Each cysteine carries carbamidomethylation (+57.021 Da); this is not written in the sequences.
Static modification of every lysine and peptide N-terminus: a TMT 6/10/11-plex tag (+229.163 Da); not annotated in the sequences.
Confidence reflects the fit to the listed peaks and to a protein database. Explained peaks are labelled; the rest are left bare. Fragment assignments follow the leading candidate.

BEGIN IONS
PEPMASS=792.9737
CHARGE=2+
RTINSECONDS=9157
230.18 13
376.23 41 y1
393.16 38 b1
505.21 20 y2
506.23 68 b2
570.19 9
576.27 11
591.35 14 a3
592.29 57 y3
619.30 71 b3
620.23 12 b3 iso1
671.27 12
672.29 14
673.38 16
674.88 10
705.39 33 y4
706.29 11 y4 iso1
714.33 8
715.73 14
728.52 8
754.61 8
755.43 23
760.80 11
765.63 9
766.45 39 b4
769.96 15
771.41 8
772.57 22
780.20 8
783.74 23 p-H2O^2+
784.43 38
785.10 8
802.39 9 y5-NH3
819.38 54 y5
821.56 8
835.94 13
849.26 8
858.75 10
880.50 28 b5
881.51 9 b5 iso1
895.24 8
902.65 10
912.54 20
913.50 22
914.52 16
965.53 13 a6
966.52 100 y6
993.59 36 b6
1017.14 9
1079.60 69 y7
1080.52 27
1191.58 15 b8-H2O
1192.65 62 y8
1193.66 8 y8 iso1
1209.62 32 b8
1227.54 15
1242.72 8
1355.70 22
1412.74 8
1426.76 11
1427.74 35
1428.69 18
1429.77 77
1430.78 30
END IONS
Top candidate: YLLFNLSEK, probability 99%
Mods: only the fixed ones
Chemical formula: C70[13C]8H123N13[15N]2O19
Calculated monoisotopic mass: 1583.9329 Da
Share of listed intensity explained: 57%
Cleavages seen: 8 of 8
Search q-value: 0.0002
Organism: Homo sapiens
Observed mass: 1583.933 Da

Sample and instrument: This sample is of Homo sapiens origin. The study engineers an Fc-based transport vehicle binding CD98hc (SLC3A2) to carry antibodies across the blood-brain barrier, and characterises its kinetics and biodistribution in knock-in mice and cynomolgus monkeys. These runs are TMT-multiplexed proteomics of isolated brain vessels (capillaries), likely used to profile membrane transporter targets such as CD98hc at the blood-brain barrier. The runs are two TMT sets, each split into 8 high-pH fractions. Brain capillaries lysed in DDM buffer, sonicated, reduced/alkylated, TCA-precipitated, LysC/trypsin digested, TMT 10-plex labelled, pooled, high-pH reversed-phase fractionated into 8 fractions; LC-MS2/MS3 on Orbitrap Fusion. Digestion protease: trypsin. MS instrument: Orbitrap Fusion | fragmentation: CID. Fragment m/z values are accurate only to about 0.5.